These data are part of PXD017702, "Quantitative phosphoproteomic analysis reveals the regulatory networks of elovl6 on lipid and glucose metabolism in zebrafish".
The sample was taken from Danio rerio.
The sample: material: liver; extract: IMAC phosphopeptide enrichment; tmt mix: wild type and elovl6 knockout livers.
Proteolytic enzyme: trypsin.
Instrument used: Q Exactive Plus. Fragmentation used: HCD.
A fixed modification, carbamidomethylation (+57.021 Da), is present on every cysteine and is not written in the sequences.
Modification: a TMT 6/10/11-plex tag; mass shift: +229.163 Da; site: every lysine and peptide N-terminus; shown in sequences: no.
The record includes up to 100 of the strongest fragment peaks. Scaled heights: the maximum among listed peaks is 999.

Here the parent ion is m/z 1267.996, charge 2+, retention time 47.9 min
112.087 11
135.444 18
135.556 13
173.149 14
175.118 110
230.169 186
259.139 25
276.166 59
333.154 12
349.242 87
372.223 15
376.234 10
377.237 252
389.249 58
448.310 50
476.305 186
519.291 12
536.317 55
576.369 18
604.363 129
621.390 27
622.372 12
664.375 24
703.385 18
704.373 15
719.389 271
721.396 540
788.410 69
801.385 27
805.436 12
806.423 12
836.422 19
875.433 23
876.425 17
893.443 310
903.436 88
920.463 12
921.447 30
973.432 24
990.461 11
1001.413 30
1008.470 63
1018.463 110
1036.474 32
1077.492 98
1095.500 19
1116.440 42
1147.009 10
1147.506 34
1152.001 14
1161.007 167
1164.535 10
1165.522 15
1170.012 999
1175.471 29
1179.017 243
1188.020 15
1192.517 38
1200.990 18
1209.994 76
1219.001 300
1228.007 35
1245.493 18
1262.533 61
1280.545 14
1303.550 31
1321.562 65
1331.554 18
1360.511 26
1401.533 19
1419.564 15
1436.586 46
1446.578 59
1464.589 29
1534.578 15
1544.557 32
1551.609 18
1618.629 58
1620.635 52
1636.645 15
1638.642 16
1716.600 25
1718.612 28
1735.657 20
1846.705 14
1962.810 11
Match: FVQDS(ph)DDEDS(ph)DGDGQFLTR
Chance of being right: 99%
Modified residues: phosphorylation on S5 and phosphorylation on S10
Theoretical neutral mass: 2533.9726 Da
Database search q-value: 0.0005
From protein: Protein KRI1 homolog (kri1, Q6DRJ4)
Location: 160-178
Taxon: Danio rerio
Neutral mass: 2533.977 Da
Order not shown by the fragments: S5-D6
Labelled peaks:
112.087,R-17 immonium
175.118,y1
230.169,intact tag
259.139,y2-17
276.166,y2
333.154,int GQF
349.242,a1
372.223,y3-17
377.237,b1
389.249,y3
448.310,a2
476.305,b2
519.291,y4-17
536.317,y4
576.369,a3
604.363,b3
664.375,y5
703.385,y6-18
704.373,y6-17
719.389,b4
721.396,y6
788.410,b5-98
836.422,y7
875.433,y8-18
876.425,y8-17
893.443,y8
903.436,b6-98
990.461,y9-18
1001.413,b6
1008.470,y9
1018.463,b7-98
1077.492,y10-98
1116.440,b7
1147.506,b8-98
1175.471,y10
1192.517,y11-98
1219.001,prec-98^2+
1245.493,b8
1262.533,b9-98
1321.562,y12-98
1360.511,b9
1401.533,y12-18
1436.586,y13-98
1544.557,b11-98
1551.609,y14-98
1716.600,b13-98
1718.612,y15-98